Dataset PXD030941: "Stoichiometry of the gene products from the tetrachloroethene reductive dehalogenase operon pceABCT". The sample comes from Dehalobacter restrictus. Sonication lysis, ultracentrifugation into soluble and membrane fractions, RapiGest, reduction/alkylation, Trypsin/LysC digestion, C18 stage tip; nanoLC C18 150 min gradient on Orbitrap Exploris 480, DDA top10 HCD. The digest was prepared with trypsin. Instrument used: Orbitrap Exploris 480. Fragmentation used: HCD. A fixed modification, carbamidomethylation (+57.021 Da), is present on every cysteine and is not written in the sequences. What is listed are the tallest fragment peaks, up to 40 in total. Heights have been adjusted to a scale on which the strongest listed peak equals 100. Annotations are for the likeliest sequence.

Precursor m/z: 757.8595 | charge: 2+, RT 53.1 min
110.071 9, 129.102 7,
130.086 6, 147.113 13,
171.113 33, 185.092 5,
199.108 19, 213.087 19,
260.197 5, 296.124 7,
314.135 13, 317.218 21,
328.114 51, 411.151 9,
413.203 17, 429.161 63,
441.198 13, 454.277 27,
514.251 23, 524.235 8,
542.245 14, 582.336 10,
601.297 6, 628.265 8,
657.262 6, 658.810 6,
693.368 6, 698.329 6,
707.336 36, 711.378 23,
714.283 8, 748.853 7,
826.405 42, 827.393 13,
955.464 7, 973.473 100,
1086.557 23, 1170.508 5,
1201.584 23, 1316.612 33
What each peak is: imm(H) at 110.07, y1-H2O at 129.10, y1-NH3 at 130.09, y1 at 147.11, a2 at 171.11, internal-PD-CO at 185.09, b2 at 199.11, internal-PD at 213.09, y2 at 260.20, b3-H2O at 296.12, b3 at 314.14, y3 at 317.22, internal-PDD at 328.11, b4-H2O at 411.15, b4 at 429.16, internal-PDDI at 441.20, y4 at 454.28, a5 at 514.25, b5-H2O at 524.24, b5 at 542.25, y5 at 582.34, y10^2 at 601.30, b11^2 at 628.27, y11^2 at 658.81, y6-H2O at 693.37, y12-H2O^2 at 698.33, y12^2 at 707.34, y6 at 711.38, precursor-H2O^2 at 748.85, y7 at 826.41, y8-H2O at 955.46, y8 at 973.47, y9 at 1086.56, y10 at 1201.58, y11 at 1316.61
Proposed peptide: TPDDIFDEQHGLK [0.99]
Elemental formula: C66H99N17O24; Intensity explained: 94%; Cleavages seen: 12 of 12; Protein's organism: Dehalobacter restrictus; Precursor neutral mass: 1513.704 Da; Residues the ladder does not order: none